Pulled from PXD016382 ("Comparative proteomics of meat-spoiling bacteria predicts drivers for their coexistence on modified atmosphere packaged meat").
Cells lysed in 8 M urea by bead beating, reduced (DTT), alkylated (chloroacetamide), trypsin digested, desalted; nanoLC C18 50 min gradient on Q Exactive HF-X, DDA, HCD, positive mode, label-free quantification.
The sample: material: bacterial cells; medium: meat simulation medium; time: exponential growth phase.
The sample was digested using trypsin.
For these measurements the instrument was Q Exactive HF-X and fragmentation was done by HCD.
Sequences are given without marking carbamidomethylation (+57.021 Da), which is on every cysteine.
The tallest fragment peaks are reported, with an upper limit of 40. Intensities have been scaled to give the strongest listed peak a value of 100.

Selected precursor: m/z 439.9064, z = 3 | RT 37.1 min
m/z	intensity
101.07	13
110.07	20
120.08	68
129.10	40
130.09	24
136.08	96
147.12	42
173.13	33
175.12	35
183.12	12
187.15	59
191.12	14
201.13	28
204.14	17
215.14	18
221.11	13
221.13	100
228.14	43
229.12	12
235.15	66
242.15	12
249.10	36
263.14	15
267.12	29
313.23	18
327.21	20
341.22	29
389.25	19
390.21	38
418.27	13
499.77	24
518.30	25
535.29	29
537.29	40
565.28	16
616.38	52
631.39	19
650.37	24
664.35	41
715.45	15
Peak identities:
- 147.12: y1 +K
- 499.77: y9++
- 535.29: y10++ +A
- 130.09: y1-NH3
- 221.13: a2
- 110.07: Imm-H
- 120.08: Imm-F
Hits: {"TFASGNHELTLK": 0.90}
Modifications: none | Elemental formula: C58H92N16O19 | Precursor mass error: +18.9 ppm | Explained intensity: 24% | Backbone bonds with an ion: 3 of 11 | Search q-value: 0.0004 | Neutral mass: 1316.697 Da | Residues whose order the peaks leave open: T1-F2, S4-L11